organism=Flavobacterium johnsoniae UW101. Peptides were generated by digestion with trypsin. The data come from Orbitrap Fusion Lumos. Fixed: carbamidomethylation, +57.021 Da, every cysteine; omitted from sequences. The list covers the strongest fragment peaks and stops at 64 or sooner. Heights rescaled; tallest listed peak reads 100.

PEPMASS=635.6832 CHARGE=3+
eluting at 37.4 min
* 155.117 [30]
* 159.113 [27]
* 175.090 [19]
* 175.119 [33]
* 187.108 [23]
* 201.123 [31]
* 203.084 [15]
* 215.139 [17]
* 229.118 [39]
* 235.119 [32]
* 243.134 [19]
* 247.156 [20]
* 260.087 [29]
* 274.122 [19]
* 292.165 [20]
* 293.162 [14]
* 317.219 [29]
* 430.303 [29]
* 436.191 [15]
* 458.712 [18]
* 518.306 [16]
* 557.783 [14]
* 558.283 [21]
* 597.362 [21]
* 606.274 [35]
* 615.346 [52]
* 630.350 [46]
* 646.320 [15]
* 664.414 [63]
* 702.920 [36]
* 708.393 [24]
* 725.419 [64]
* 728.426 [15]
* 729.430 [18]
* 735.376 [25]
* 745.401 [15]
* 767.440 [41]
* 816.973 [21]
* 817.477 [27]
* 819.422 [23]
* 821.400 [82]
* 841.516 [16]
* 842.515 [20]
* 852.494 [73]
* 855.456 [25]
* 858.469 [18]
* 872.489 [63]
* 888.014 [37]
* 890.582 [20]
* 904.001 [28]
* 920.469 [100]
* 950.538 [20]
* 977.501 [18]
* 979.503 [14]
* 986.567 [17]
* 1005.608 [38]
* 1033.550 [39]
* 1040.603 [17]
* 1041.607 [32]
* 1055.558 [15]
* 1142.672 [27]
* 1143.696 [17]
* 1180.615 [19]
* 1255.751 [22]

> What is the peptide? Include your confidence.
(+26.02)-KISLEQFLVSKNESEK, 90%

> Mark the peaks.
920.469 (y8), 821.400 (y7), 725.419 (b6), 872.489 (b7), 1033.550 (y9), 606.274 (y5), 155.117 (b1), 855.456 (b7-NH3), 708.393 (b6-NH3), 819.422 (y14++), 597.362 (b5), 1180.615 (y10)

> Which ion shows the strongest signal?
m/z 920.469 corresponds to y8, i.e. the last 8 residues (VSKNESEK), charge 1+.